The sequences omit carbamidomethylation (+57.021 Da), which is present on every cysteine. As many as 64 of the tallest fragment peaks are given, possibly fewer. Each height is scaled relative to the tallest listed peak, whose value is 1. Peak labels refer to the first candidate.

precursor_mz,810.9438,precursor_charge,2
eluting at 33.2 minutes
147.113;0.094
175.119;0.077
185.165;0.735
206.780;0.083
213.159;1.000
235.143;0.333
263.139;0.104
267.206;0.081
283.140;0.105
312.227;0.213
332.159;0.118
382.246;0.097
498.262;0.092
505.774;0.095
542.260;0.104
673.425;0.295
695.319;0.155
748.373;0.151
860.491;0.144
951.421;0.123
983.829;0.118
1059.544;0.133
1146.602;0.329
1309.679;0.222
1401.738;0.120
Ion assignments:
y1	147.113
y6	673.425
y11	1146.602
b2	213.159
b3	312.227
a2	185.165
int VY-CO	235.143
int VY	263.139
Possible sequences:
1. LVVYSAEADGKELVK, strong
Modifications: none | Elemental formula: C73H121N17O24 | Theoretical neutral mass: 1619.8770 Da | Error: -2.5 ppm | Backbone bonds with an ion: 5 of 14 | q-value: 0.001 | Protein match: Large ribosomal subunit protein uL4 C-terminal domain-containing protein (MMYC01_208991, A0A175VVY8) | Residues: 210-224 | Order not shown by the fragments: L1-V2, S5-D9, G10-V14

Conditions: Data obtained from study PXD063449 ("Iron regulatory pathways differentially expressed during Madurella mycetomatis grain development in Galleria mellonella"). The sample under study is from Madurella mycetomatis. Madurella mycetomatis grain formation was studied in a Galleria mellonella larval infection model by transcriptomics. Sample details: strain: MM55; material: mycelia; treatment: iron limitation; time: 7 days; medium: iron-deplete yeast nitrogen base with glucose and glutamine, pH 6.5; extract: SDS lysate, FASP tryptic digest. For digestion, trypsin was used. These are HCD spectra acquired on Q Exactive.